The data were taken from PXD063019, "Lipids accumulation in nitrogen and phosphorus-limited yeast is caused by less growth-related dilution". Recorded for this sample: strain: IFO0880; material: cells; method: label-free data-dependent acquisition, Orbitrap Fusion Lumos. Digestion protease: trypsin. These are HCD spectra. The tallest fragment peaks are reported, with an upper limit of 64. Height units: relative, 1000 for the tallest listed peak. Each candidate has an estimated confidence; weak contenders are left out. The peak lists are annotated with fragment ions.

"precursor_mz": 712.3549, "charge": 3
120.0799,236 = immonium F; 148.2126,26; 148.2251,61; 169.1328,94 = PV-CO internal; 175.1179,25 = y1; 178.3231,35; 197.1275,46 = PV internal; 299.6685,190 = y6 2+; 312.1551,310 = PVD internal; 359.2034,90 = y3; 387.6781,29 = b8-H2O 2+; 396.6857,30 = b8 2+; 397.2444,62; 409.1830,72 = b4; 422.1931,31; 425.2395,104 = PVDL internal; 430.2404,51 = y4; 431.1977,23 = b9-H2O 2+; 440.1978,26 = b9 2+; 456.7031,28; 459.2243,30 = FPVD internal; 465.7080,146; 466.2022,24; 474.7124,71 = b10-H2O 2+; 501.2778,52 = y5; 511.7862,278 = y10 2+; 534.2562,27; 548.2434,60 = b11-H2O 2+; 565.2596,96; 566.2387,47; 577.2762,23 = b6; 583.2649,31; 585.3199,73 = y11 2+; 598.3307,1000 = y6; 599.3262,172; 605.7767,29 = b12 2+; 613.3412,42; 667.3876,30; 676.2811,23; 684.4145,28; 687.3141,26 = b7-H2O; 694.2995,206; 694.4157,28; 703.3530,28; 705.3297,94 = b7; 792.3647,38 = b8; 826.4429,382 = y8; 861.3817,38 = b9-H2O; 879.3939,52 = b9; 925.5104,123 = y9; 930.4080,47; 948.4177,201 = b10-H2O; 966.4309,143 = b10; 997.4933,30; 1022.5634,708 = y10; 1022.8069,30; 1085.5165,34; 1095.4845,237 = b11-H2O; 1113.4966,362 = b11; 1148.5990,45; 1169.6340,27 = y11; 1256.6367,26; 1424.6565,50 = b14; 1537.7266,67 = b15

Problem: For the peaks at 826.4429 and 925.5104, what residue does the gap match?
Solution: Gap 99.0675: valine (V), residue mass 99.0684.

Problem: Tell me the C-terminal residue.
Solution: Arginine, written R.

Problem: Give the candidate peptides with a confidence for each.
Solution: AAHEPAQSSSFPVDLPAAPSR
Reliability: 99%

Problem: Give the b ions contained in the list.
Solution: b4, b6, b7, b8, b9, b10, b11, b12, b14 and b15.